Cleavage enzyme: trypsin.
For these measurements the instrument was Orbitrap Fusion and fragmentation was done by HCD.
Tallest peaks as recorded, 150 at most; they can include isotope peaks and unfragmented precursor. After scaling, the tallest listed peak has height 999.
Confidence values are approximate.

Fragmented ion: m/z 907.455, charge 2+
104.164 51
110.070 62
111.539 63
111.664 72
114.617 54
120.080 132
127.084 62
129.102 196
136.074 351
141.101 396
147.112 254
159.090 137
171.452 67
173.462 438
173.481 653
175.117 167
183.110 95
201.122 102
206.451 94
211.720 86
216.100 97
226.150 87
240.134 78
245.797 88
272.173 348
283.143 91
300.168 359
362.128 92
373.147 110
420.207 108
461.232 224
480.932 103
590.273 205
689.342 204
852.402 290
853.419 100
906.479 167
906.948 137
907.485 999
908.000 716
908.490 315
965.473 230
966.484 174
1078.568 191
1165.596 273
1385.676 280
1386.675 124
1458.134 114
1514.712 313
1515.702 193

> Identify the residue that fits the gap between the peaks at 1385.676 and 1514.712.
The peaks are 129.036 apart, matching glutamate (E) with residue mass 129.043.

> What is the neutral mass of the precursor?
1812.895 Da, calculated as (m/z − 1.00728) × 2.

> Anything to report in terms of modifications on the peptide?
No, there is none to report.

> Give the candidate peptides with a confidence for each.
{"LWEGYSLLYVEGQEK": "99%"}

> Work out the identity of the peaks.
147.112 y1 | 461.232 y4 | 590.273 y5 | 689.342 y6 | 852.402 y7 | 1078.568 y9 | 1165.596 y10 | 1385.676 y12 | 1514.712 y13 | 300.168 b2 | 129.102 y1-H2O | 272.173 a2 | 183.110 internal-SL-H2O | 201.122 internal-SL | 373.147 internal-WEG | 136.074 immonium Y | 159.090 immonium W | 1386.675 y12 M+1 | 1515.702 y13 M+1

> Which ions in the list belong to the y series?
y1, y4, y5, y6, y7, y9, y10, y12 and y13.

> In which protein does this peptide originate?
Collagen alpha-6(IV) chain-like isoform X1 (ROHU_004516, A0A498NL83), residues 1456 to 1470.

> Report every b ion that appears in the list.
b2.

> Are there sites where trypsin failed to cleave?
Count: 0.